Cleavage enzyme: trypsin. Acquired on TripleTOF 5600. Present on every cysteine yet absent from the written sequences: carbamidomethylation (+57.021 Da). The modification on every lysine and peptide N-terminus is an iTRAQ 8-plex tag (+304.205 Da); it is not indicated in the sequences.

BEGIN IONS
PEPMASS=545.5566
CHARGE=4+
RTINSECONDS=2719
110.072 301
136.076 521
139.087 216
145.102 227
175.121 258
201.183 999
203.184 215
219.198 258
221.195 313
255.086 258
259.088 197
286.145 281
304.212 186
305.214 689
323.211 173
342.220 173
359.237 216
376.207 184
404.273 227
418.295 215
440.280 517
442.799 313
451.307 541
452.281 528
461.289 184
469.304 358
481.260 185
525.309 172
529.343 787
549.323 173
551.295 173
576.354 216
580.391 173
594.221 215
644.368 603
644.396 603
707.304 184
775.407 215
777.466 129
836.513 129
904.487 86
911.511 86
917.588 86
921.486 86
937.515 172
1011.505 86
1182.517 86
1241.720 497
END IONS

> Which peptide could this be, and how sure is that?
FKLEDYMDGLAIR
Confidence: 99%

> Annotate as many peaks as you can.
immonium Y 136.076 | y1 175.121 | tag ion 305.214 | y3-NH3 342.220 | y3 359.237 | b2^2 442.799 | b1 452.281 | y5 529.343 | y6 644.368 | y7 775.407 | b11-H2O^2 937.515 | y10 1182.517 | b5 1241.720

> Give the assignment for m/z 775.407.
The peak at m/z 775.407 is y7: the last 7 residues (MDGLAIR), charge 1+.

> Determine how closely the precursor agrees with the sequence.
The computed m/z is 545.5565; the error is therefore +0.2 ppm.

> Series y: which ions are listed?
y1, y3, y5, y6, y7 and y10.

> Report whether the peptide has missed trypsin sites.
1 skipped, after K2.